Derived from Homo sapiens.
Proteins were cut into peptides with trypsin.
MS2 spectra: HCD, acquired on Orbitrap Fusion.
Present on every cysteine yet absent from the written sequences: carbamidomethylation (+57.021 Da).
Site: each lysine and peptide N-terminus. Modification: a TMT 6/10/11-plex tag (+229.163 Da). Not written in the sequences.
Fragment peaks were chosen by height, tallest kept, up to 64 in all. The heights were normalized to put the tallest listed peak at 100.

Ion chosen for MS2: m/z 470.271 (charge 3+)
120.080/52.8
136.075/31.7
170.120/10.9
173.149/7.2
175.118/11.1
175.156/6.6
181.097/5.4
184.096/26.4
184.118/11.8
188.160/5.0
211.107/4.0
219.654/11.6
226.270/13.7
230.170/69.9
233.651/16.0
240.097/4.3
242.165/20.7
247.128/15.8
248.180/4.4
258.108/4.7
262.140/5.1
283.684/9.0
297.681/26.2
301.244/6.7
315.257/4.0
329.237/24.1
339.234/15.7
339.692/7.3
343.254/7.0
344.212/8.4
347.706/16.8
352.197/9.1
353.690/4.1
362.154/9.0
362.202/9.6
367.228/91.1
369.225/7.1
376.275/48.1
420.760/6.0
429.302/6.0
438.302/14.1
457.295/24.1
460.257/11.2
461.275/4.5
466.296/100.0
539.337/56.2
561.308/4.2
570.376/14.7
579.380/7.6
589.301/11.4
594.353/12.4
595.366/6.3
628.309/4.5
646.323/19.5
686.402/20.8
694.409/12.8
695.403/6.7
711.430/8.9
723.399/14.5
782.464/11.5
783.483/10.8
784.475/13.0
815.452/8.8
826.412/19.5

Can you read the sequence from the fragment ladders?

In neutral form, the 3+ precursor at m/z 470.271 has a mass of 1407.791 Da.

Reading from the C-terminal end, the y series starts at water plus a proton (19.018):
y1 376.275: +357.257 = K(+229.16)
y2 539.337: +163.062 = Y
y3 686.402: +147.065 = F
y4 815.452: +129.050 = E
Interval from the last y ion to the full peptide (MH+): 593.35 = an open gap

b-ion series, N-terminus onward, starting at 1.007 (a proton):
b1 367.228: +366.221 = H with the terminal +229.16
b2 466.296: +99.068 = V
b3 594.353: +128.057 = Q
b4 723.399: +129.046 = E
End of the b ladder to MH+ - H2O: 667.39 = an open gap

The peptide HVQEFYK is the match, with a theoretical mass of 1407.792 Da.

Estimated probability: 0.99
Peak annotations:
b2	466.296
b1	367.228
whole tag	230.170
y2	539.337
imm. F	120.080
y1	376.275
imm. Y	136.075
b3^2	297.681
y3	686.402
b2^2	233.651
a1	339.234
b4	723.399
a2	438.302
b3	594.353
b1^2	184.118
b4^2	362.202
y4	815.452
a4	695.403
internal-QE	258.108
internal-QE-H2O	240.097
b4-NH3^2	353.690